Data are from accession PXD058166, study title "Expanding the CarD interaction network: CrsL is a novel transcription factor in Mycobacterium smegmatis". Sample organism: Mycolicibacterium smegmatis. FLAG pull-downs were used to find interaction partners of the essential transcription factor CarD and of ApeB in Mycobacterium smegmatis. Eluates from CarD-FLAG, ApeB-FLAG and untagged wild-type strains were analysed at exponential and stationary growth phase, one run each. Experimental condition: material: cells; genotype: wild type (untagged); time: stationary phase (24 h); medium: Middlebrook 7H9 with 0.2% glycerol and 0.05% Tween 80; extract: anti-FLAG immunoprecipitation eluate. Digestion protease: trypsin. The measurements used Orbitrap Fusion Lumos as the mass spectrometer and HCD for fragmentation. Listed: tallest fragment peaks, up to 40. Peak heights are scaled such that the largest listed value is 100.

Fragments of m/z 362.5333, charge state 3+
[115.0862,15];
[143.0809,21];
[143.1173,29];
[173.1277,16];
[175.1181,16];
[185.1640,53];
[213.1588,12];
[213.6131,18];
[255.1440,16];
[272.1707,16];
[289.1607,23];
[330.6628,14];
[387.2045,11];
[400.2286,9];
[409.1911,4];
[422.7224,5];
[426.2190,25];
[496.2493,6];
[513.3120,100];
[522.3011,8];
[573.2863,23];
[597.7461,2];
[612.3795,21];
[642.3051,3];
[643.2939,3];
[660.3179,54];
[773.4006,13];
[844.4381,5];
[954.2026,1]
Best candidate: VAAALSFHGGR
Estimated confidence: 99%
Formula: C48H76N16O13
Calculated monoisotopic mass: 1084.5778 Da
Precursor error: +0.3 ppm
Intensity explained: 52%
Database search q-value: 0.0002
From protein: Hydrolase (MSMEG_2669, A0QVR8)
Location: 145-155
Precursor neutral mass: 1084.578 Da
Residues whose order the peaks leave open: V1-A3
Assigned peaks: y1 175.1181 | y3 289.1607 | y4 426.2190 | y4 2+ 213.6131 | y5 573.2863 | y6 660.3179 | y6 2+ 330.6628 | y7 773.4006 | y7 2+ 387.2045 | y8 844.4381 | y8 2+ 422.7224 | y4-NH3 409.1911 | y6-H2O 642.3051 | y6-NH3 643.2939 | a2 143.1173 | int. AA-CO 115.0862 | int. AA 143.0809